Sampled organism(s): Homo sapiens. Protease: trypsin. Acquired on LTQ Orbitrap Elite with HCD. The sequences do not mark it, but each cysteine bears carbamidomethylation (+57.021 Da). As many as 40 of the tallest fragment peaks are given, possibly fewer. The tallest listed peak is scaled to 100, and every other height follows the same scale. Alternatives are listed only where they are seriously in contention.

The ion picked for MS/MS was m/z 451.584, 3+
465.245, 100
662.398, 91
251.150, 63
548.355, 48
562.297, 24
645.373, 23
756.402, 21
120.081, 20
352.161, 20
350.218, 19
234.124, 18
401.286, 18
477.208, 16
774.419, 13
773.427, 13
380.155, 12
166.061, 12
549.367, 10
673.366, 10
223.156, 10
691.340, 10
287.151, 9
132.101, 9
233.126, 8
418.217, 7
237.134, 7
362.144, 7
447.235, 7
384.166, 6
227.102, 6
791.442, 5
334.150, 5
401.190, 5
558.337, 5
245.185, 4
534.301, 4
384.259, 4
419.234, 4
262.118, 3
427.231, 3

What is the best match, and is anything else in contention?
LHVDPENFRLL
Match probability: 0.99
Alternatives: none found

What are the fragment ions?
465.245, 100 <b4>
662.398, 91 <y5>
251.150, 63 <b2>
548.355, 48 <y4>
562.297, 24 <b5>
645.373, 23 <y5-NH3>
756.402, 21 <?>
120.081, 20 <immonium F>
352.161, 20 <int. HVD>
350.218, 19 <b3>
234.124, 18 <int. NF-CO>
401.286, 18 <y3>
477.208, 16 <?>
774.419, 13 <y6-NH3>
773.427, 13 <y6-H2O>
380.155, 12 <?>
166.061, 12 <?>
549.367, 10 <?>
673.366, 10 <?>
223.156, 10 <a2>
691.340, 10 <b6>
287.151, 9 <?>
132.101, 9 <y1>
233.126, 8 <b4++>
418.217, 7 <int. NFR>
237.134, 7 <int. HV>
362.144, 7 <?>
447.235, 7 <b4-H2O>
384.166, 6 <?>
227.102, 6 <int. PE>
791.442, 5 <y6>
334.150, 5 <?>
401.190, 5 <?>
558.337, 5 <?>
245.185, 4 <y2>
534.301, 4 <a5>
384.259, 4 <y3-NH3>
419.234, 4 <?>
262.118, 3 <int. NF>
427.231, 3 <?>

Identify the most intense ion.
That's b4 at m/z 465.245, in other words the first 4 residues (LHVD), charge 1+.

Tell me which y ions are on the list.
y1, y2, y3, y4, y5 and y6.